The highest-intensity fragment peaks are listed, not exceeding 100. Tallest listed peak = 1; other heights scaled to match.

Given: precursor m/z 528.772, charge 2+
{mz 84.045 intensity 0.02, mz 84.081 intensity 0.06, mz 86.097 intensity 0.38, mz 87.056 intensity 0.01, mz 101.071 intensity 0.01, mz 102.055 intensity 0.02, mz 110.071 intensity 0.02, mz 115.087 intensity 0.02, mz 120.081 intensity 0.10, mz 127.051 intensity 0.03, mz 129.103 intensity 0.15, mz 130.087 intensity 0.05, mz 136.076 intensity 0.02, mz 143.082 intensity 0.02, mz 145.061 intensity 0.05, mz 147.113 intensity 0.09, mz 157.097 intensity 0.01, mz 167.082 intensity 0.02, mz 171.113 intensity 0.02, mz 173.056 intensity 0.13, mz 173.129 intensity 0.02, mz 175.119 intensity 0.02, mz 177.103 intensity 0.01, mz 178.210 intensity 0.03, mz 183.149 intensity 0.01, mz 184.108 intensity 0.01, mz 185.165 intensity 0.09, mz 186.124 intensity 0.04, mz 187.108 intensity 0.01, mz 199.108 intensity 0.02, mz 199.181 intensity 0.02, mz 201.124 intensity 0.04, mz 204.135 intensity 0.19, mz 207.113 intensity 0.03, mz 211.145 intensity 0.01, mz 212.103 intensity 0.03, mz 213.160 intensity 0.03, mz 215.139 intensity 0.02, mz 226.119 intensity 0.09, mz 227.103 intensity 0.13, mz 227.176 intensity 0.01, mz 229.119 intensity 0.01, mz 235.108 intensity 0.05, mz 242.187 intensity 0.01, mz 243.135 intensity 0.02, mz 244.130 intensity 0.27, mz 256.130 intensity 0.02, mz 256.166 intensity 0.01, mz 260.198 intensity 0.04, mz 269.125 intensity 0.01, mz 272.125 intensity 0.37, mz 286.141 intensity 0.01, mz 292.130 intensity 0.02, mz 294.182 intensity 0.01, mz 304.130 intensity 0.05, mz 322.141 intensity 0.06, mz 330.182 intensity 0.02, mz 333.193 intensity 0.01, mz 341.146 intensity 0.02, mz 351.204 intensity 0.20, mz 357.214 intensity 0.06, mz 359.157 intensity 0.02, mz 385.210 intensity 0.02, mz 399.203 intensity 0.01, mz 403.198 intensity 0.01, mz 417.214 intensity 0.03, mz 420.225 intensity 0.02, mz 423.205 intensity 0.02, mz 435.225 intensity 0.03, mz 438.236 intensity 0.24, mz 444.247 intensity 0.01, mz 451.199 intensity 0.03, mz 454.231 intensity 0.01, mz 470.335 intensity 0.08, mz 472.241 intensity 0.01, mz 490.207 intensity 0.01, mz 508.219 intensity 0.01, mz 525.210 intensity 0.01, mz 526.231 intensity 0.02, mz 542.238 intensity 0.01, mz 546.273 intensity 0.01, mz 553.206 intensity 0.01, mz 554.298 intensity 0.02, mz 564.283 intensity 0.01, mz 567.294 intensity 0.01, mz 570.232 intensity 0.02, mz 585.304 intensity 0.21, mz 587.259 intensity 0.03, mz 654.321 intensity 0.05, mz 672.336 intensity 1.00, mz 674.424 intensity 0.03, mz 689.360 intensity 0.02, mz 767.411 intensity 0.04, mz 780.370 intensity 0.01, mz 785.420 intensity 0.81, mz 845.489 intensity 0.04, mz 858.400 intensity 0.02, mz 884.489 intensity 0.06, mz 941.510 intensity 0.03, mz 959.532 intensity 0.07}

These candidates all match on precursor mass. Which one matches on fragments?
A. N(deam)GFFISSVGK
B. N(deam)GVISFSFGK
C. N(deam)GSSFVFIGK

B fits best.

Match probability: 99%
Peak annotations: 84.081 is immonium K-NH3 | 86.097 is immonium L/I | 120.081 is immonium F | 129.103 is y1-H2O | 130.087 is y1-NH3 | 145.061 is a2 | 147.113 is y1 | 157.097 is internal GV | 173.056 is b2 | 173.129 is internal IS-CO | 185.165 is internal VI-CO | 186.124 is y2-H2O | 187.108 is y2-NH3 | 201.124 is internal IS | 204.135 is y2 | 207.113 is internal SF-CO | 213.160 is internal VI | 235.108 is internal SF | 244.130 is a3 | 272.125 is b3 | 292.130 is internal SFG | 304.130 is internal SFS-H2O | 322.141 is internal SFS | 333.193 is y3-H2O | 351.204 is y3 | 357.214 is a4 | 385.210 is b4 | 420.225 is y4-H2O | 435.225 is internal ISFS | 438.236 is y4 | 444.247 is a5 | 454.231 is b5-H2O | 472.241 is b5 | 567.294 is y5-H2O | 585.304 is y5 | 654.321 is y6-H2O | 672.336 is y6 | 767.411 is y7-H2O | 785.420 is y7 | 884.489 is y8 | 941.510 is y9